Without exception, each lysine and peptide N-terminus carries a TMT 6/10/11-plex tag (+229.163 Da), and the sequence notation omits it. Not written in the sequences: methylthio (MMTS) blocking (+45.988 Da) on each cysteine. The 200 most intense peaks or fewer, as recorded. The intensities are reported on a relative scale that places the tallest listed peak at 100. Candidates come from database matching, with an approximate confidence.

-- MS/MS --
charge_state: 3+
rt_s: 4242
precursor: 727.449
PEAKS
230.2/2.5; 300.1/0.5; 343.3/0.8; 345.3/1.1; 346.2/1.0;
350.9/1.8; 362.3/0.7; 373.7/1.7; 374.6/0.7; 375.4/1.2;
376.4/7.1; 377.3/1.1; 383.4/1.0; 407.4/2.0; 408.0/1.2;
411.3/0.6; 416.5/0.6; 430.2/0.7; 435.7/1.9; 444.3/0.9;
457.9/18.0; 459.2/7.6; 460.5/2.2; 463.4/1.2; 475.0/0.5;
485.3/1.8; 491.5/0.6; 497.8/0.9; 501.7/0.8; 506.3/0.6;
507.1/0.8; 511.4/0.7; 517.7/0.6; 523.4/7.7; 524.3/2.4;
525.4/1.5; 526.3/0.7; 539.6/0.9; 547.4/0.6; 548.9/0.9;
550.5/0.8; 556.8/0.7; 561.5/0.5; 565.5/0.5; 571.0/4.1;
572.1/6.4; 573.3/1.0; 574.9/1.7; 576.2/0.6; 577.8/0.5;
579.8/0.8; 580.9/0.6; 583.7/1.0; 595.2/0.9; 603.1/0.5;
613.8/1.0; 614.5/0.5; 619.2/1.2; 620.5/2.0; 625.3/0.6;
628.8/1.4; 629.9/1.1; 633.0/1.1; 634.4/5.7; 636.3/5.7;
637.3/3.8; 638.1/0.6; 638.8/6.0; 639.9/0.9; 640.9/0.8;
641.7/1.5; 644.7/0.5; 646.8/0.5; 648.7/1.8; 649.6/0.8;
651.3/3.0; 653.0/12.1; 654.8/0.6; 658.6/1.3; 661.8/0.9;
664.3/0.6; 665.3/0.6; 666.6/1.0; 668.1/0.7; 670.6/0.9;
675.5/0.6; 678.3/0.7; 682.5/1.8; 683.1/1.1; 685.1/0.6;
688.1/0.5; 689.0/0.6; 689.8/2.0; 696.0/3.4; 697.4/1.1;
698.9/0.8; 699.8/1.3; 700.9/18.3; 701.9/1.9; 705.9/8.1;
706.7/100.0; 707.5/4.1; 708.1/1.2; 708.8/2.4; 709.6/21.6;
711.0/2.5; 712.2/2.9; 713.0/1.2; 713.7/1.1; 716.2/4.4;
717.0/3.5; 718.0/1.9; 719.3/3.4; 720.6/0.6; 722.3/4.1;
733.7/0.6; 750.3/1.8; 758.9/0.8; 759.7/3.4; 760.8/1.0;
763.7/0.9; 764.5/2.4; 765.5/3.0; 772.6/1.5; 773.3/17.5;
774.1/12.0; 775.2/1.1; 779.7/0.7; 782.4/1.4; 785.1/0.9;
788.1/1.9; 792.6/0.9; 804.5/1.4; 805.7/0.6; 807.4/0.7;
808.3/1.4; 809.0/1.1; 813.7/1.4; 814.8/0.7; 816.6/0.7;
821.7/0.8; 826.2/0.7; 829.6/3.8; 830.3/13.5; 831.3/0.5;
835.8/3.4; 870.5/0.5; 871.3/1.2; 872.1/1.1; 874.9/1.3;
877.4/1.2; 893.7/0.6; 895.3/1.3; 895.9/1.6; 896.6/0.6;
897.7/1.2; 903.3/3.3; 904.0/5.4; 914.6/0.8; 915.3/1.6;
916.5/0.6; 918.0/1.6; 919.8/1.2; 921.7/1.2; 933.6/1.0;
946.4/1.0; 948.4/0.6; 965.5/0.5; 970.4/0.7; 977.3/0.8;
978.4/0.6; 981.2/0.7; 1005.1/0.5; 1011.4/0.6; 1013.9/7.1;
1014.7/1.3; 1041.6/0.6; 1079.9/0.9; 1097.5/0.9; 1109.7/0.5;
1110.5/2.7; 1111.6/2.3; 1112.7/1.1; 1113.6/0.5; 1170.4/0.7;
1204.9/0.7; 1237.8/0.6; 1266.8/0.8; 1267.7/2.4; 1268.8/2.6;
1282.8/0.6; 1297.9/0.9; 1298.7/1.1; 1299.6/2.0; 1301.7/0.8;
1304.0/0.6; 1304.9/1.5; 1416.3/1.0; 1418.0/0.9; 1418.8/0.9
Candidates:
  LKLTPEYLQLM(+15.99)K - confident, 99%
Formula: C93[13C]12H177N18[15N]3O25S | Theoretical neutral mass: 2179.3259 Da | Explained intensity: 17% | Cleavages seen: 7 of 11 | Protein match: Erlin-2 (ERLIN2, O94905) | Location: 274-285 | Species: Homo sapiens
Labelled peaks: y1 at 376.4, y2 at 523.4, y4 at 764.5, b3²⁺ at 407.4, b4²⁺ at 457.9, b6²⁺ at 571.0, b9²⁺ at 773.3, b10²⁺ at 829.6, b11²⁺ at 903.3, b2 or b8-NH3²⁺ at 700.9, y1 M+1 at 377.3, y2 M+1 at 524.3

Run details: The sample originates from Homo sapiens. The protein sample was treated with trypsin for digestion. Spectra were acquired by CID fragmentation; the instrument was Orbitrap Fusion. Fragment m/z values are accurate only to about 0.5.